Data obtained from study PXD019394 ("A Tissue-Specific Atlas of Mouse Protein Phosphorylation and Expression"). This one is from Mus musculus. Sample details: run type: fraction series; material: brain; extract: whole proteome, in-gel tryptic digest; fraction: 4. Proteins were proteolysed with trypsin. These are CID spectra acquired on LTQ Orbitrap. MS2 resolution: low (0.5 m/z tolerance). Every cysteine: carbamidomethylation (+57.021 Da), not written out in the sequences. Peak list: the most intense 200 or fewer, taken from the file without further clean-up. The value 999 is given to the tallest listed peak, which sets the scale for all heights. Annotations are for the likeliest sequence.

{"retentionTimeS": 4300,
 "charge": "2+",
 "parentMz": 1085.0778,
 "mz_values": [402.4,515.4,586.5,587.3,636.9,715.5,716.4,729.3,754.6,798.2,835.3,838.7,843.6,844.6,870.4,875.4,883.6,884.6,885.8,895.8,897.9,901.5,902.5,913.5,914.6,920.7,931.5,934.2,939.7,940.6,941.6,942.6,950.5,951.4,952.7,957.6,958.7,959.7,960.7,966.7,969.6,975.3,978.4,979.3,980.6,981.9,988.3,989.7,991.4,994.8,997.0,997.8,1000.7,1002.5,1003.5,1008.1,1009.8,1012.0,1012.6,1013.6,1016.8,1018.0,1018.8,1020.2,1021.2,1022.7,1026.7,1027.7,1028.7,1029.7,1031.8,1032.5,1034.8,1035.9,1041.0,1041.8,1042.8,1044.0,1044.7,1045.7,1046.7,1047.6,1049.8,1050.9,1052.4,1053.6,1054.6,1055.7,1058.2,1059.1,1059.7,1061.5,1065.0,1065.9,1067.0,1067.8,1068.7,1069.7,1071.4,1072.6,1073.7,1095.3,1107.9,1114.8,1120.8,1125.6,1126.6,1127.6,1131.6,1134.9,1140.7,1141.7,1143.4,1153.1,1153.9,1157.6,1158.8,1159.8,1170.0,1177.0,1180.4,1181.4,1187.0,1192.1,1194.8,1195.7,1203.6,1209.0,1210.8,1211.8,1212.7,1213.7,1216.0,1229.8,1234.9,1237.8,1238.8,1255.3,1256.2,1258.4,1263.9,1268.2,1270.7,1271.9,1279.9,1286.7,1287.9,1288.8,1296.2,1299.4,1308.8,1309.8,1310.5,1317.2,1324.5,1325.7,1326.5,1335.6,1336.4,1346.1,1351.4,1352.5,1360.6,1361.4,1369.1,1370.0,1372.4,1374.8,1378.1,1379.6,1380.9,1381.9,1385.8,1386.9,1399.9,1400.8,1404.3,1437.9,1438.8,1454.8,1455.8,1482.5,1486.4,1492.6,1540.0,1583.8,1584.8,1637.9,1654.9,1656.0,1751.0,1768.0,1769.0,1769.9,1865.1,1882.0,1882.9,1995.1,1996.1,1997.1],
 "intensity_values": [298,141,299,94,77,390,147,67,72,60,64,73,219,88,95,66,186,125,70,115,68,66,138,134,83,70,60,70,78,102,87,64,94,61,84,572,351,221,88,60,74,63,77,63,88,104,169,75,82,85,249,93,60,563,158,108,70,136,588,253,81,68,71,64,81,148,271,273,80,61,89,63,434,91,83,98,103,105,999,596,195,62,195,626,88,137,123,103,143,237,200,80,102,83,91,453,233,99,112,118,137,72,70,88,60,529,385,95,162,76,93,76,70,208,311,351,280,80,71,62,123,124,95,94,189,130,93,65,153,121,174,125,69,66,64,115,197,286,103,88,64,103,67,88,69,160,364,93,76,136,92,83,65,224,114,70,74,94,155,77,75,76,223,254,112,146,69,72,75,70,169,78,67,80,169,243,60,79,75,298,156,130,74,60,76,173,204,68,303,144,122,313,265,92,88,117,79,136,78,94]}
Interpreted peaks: {"402.4": "y3", "515.4": "y4", "586.5": "y5", "587.3": "y5 13C", "715.5": "y6", "716.4": "y6 13C", "843.6": "y7", "844.6": "y7 13C", "883.6": "b8", "884.6": "b8 13C", "940.6": "y8-17", "950.5": "y16^2", "957.6": "y8", "958.7": "y8 13C", "1012.6": "b9", "1013.6": "b9 13C", "1044.7": "y9", "1045.7": "y9 13C", "1125.6": "b10", "1126.6": "b10 13C", "1140.7": "y10-17", "1141.7": "y10-17 13C", "1157.6": "y10", "1158.8": "y10 13C", "1194.8": "b11-18", "1195.7": "b11-18 13C", "1212.7": "b11", "1213.7": "b11 13C", "1286.7": "y11", "1308.8": "b12-18", "1399.9": "y12", "1454.8": "b13", "1455.8": "b13 13C", "1583.8": "b14", "1584.8": "b14 13C", "1637.9": "b15-17", "1654.9": "b15", "1656.0": "b15 13C", "1751.0": "b16-17", "1768.0": "b16", "1882.0": "b17", "1995.1": "b18", "1996.1": "b18 13C"}
Candidates:
* VAVLEEELELSNQEALNLR (very high, 99%)
Mods: none
Formula: C93H157N25O34
Calculated mass: 2168.1325 Da
Mass error: +3.9 ppm
Matched intensity: 36%
Bond coverage: 13 of 18
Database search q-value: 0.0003
Source protein: Liprin-alpha-3 (Ppfia3, P60469)
Residues: 181-199
Neutral mass: 2168.141 Da